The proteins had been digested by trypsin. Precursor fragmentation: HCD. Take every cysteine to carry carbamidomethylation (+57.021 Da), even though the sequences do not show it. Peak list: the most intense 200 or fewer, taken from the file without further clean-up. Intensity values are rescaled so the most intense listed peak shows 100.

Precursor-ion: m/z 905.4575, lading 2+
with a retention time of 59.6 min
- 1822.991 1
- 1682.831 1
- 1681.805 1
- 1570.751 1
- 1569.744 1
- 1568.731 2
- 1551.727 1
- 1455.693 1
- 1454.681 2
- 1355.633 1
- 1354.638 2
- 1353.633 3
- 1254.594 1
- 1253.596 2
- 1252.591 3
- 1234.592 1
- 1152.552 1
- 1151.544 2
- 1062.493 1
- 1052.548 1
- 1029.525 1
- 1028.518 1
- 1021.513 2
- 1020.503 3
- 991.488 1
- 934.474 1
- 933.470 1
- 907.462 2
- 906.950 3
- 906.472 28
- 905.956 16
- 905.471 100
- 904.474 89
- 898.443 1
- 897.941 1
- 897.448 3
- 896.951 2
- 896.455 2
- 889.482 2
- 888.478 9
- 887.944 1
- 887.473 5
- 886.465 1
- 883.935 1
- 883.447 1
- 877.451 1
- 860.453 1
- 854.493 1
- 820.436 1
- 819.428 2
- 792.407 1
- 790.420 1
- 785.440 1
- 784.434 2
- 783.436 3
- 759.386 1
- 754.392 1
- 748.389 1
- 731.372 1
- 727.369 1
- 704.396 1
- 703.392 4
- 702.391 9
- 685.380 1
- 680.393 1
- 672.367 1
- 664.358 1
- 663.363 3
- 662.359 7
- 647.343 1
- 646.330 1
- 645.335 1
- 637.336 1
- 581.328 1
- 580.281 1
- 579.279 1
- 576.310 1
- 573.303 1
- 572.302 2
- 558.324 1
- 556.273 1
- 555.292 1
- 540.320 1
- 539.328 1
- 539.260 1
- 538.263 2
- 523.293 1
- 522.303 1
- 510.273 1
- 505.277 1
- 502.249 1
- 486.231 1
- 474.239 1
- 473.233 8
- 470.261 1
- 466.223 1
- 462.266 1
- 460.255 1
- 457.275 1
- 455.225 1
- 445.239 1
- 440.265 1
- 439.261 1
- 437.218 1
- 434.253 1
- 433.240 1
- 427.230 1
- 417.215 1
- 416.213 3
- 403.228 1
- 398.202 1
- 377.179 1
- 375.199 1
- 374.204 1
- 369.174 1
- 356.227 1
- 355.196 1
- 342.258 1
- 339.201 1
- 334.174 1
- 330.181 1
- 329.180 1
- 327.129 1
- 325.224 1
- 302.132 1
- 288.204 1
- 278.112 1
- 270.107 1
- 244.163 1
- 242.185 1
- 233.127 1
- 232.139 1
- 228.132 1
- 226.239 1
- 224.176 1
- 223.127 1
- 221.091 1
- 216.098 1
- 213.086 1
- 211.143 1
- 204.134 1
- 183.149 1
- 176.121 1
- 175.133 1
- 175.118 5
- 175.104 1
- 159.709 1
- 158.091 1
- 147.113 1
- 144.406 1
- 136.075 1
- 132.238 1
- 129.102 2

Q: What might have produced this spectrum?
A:
1. KLNTTTMSNATANSSIR - almost certain, 99%

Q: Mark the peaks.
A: 158.09: y1-NH3; 175.12: y1; 176.12: y1 isotope; 224.18: b2-H2O; 242.19: b2; 288.20: y2; 329.18: internal LNT; 339.20: b3-NH3; 356.23: b3; 439.26: b4-H2O; 440.27: b4-H2O isotope; 445.24: y4-NH3; 457.28: b4; 462.27: y4; 502.25: y10-NH3++; 540.32: b5-H2O; 558.32: b5; 576.31: y5; 647.34: y6; 731.37: y7-NH3; 748.39: y7; 790.42: b7; 819.43: y8; 820.44: y8 isotope; 877.45: b8; 896.46: parent-H2O++; 896.95: parent-NH3++; 897.45: parent-NH3++ isotope; 897.94: parent-NH3++ 2nd isotope; 898.44: parent-NH3++ 3rd isotope; 933.47: y9; 934.47: y9 isotope; 991.49: b9; 1020.50: y10; 1021.51: y10 isotope; 1151.54: y11; 1152.55: y11 isotope; 1234.59: b12; 1252.59: y12; 1253.60: y12 isotope; 1254.59: y12 2nd isotope; 1353.63: y13; 1354.64: y13 isotope; 1355.63: y13 2nd isotope; 1454.68: y14; 1455.69: y14 isotope; 1568.73: y15; 1569.74: y15 isotope; 1570.75: y15 2nd isotope; 1681.81: y16

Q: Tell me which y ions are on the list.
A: y1, y2, y4, y5, y6, y7, y8, y9, y10, y11, y12, y13, y14, y15 and y16.

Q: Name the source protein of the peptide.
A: Protein regulator of cytokinesis 1 (PRC1, O43663), residues 487 to 503.

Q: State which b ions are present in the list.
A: b2, b3, b4, b5, b7, b8, b9 and b12.